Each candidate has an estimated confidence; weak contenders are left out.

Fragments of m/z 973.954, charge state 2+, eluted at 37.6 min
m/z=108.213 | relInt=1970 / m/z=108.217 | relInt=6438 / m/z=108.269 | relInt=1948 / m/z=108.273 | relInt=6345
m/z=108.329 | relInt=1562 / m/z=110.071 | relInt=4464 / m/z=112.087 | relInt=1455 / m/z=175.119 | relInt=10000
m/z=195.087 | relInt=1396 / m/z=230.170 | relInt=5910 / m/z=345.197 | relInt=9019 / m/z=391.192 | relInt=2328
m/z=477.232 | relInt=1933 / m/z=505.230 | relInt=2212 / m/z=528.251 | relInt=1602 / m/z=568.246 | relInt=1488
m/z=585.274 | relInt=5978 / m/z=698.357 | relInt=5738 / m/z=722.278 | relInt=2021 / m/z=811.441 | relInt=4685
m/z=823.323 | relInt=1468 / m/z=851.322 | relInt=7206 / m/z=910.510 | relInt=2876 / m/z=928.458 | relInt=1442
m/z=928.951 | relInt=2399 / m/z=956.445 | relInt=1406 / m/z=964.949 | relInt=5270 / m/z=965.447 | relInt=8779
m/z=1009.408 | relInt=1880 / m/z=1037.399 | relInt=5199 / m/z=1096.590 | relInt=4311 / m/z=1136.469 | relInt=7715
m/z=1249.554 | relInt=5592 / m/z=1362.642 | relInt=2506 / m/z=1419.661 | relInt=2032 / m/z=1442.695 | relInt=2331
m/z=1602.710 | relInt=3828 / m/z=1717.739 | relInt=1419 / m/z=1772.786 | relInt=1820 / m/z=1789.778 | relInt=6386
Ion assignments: 175.119 is y1 +R, 391.192 is y3 +SE, 528.251 is y4 +H, 585.274 is y5 +G, 698.357 is y6 +L, 811.441 is y7 +I, 910.510 is y8 +V, 1096.590 is y9 +W, 1442.695 is y12 +GC(cam)E, 1602.710 is y13 +C(cam), 345.197 is b1 +(tmt)-D, 505.230 is b2 +C(cam), 722.278 is b4 +GC(cam), 851.322 is b5 +E, 1037.399 is b6 +W, 1136.469 is b7 +V, 1249.554 is b8 +I, 1362.642 is b9 +L, 1419.661 is b10 +G, 1772.786 is b13 +HSE, 568.246 is y5-NH3, 477.232 is a2, 823.323 is a5, 1009.408 is a6, 964.949 is p-H2O++, 965.447 is p-NH3++, 195.087 is internal GH, 110.071 is imm H, 112.087 is imm R-NH3, 230.170 is whole tag
Plausible peptides:
1. (tmt)-DC(cam)GC(cam)EWVILGHSER (0.99)
Modified residues: a TMT 6/10/11-plex tag on the N-terminus, carbamidomethylation on C2 and carbamidomethylation on C4; Calculated monoisotopic mass: 1945.8978 Da; Explained intensity: 80%; Source protein: Triosephosphate isomerase (E2IQA7); Neutral mass: 1945.893 Da

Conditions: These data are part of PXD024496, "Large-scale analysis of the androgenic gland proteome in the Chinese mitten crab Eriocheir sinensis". The origin of the sample is Eriocheir sinensis. Sample details: material: androgenic gland. Digestion was done with trypsin. The fragmentation method was HCD, and the measurements were made on Q Exactive HF.